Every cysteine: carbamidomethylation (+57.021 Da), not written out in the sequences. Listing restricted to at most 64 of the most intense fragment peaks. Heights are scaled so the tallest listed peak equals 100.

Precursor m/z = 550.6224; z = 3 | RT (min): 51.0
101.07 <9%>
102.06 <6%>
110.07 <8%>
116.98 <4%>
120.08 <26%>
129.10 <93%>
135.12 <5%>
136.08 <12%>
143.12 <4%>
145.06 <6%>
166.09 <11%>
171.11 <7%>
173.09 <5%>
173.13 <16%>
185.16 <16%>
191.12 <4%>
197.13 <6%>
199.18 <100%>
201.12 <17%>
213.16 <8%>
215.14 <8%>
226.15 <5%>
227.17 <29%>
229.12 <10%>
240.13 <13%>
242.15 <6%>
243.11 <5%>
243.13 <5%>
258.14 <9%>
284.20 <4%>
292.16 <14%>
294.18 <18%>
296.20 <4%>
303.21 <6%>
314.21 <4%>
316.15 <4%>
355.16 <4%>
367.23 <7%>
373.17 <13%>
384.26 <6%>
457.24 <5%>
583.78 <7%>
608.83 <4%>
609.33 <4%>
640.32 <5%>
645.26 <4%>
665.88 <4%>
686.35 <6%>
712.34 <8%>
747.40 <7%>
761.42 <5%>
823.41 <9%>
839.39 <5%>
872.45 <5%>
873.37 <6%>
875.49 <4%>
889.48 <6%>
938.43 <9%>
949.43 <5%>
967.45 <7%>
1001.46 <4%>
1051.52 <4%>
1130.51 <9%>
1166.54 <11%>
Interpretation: LLGSIDIDHTQYKF, firm, 99%
Termini: one end was not made by the enzyme
Order not shown by the fragments: T10-Q11
Marked peaks:
ion	m/z
Q immonium	101.07
H immonium	110.07
F immonium	120.08
Y immonium	136.08
y1	166.09
a2	199.18
b2	227.17
LGS-18 internal	240.13
LGS internal	258.14
b3	284.20
y2	294.18
SID internal	316.15
GSID internal	373.17
y3	457.24
y9^2	583.78
y10^2	640.32
y5	686.35
y12^2	712.34
y6	823.41
y7	938.43
y8	1051.52
y9	1166.54

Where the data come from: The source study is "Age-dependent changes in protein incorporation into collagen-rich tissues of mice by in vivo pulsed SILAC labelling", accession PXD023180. Organism of origin: Mus musculus. The proteins underwent trypsin digestion. Fragmentation by HCD.